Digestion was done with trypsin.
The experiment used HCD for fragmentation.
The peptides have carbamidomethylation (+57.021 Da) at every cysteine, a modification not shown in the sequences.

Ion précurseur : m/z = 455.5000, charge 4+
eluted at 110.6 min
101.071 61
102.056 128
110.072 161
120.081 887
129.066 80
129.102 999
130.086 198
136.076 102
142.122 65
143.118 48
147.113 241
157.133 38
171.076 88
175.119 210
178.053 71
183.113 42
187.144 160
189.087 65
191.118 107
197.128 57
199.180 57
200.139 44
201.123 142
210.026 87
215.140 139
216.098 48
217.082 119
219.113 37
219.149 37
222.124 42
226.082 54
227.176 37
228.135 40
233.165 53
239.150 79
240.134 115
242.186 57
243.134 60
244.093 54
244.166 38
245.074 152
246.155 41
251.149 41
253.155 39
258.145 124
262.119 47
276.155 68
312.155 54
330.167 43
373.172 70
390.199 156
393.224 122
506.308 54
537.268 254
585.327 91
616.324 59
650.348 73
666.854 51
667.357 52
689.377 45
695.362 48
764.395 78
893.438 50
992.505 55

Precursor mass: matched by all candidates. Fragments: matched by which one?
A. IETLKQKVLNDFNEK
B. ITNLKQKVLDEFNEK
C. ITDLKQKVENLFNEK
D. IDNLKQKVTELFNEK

The answer is C.

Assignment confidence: good, 90%
Peak labels: 147.113 y1+; 276.155 y2+; 390.199 y3+; 537.268 y4+; 650.348 y5+; 764.395 y6+; 893.438 y7+; 992.505 y8+; 215.140 b2+; 330.167 b3+; 585.327 b10++; 129.102 y1-H2O+; 130.086 y1-NH3+; 258.145 y2-H2O+; 373.172 y3-NH3+; 616.324 y10-NH3++; 197.128 b2-H2O+; 312.155 b3-H2O+; 187.144 a2+; 189.087 TD-CO internal; 200.139 NL-CO internal; 216.098 EN-CO internal; 217.082 TD internal; 226.082 EN-H2O internal; 228.135 NL internal; 242.186 LK internal; 244.093 EN internal; 262.119 FN internal; 101.071 Imm-Q; 102.056 Imm-E; 120.081 Imm-F